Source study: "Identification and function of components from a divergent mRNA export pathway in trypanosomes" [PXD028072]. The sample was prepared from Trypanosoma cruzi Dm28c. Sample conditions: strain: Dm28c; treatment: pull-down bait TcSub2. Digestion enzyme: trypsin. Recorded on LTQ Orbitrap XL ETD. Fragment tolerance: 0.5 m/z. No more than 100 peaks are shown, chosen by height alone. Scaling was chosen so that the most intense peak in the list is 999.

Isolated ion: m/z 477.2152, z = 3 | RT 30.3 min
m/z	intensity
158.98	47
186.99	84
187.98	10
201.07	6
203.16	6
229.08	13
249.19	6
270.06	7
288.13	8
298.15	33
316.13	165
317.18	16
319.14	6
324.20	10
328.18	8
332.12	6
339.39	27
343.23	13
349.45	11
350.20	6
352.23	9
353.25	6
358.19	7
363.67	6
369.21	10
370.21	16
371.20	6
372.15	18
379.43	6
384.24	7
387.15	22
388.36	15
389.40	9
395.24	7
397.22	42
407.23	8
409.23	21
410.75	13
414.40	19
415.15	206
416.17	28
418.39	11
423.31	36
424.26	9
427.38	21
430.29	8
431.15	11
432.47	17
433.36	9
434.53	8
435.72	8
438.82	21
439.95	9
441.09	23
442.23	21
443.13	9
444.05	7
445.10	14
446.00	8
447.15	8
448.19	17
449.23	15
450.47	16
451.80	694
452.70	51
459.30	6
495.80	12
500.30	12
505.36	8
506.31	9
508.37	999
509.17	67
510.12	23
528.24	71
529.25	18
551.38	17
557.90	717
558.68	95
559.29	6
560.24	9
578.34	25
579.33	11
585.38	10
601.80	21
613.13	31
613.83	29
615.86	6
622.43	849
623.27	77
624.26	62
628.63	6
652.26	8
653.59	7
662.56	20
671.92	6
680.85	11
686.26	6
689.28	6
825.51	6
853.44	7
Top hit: DAEVIGC(cam)C(cam)HNVR (prob. 99%)
Elemental formula: C56H92N20O20S2
Monoisotopic mass: 1428.6238 Da
Matched intensity: 76%
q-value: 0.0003
Protein: Uncharacterized protein (TCDM_06825, V5BFQ6)
Position in protein: 445-456
Taxon: Trypanosoma cruzi
Measured neutral mass: 1428.624 Da
Order not fixed by the main ion series: D1-A2, C7-R12
Explained peaks: 158.98 a2, 186.99 b2, 298.15 b3-H2O, 316.13 b3, 387.15 a4, 397.22 b4-H2O, 415.15 b4, 416.17 b4+i, 423.31 y6²⁺, 451.80 y7²⁺, 508.37 y8²⁺, 528.24 b5, 529.25 b5+i, 557.90 y9²⁺, 622.43 y10²⁺